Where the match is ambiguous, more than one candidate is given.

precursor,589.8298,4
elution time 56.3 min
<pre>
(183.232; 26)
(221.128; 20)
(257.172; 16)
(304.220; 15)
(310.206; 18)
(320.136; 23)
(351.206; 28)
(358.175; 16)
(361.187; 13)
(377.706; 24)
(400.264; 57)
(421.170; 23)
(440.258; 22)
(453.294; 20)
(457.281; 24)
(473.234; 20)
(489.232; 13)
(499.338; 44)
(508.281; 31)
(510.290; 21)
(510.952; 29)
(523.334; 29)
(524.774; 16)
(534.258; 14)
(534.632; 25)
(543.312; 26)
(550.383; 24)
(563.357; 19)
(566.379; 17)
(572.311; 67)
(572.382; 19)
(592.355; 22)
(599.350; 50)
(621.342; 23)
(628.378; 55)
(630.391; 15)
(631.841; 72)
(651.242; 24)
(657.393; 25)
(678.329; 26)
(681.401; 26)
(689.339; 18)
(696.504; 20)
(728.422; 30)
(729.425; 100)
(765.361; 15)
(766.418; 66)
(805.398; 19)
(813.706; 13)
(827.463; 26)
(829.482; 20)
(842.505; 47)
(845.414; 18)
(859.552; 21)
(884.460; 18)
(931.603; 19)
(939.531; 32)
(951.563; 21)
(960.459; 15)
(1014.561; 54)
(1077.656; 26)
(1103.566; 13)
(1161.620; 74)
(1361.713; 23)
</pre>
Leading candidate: LDFPVLAAPAVTFGDITEVPKR, probability 99%
Modifications: none
Theoretical neutral mass: 2355.2838 Da
Backbone bonds with an ion: 11 of 21
Stretches of unproven order: L1-P4, L6-A8, P9-V11, G14-D15, P20-R22
Identified fragments: 358.175 is b(3)-H2O+, 400.264 is y(3)+, 421.170 is int TFGD, 457.281 is int FPVL, 473.234 is b(4)+, 499.338 is y(4)+, 572.311 is b(5)+, 628.378 is y(5)+, 631.841 is y(11)++, 729.425 is y(6)+, 827.463 is b(8)+, 842.505 is y(7)+, 939.531 is y(8)-H2O+, 1014.561 is y(9)+, 1161.620 is y(10)+

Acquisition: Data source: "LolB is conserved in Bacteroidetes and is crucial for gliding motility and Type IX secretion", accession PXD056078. This sample is of Flavobacterium johnsoniae origin. Digestion protease: trypsin. Data were collected on timsTOF Pro.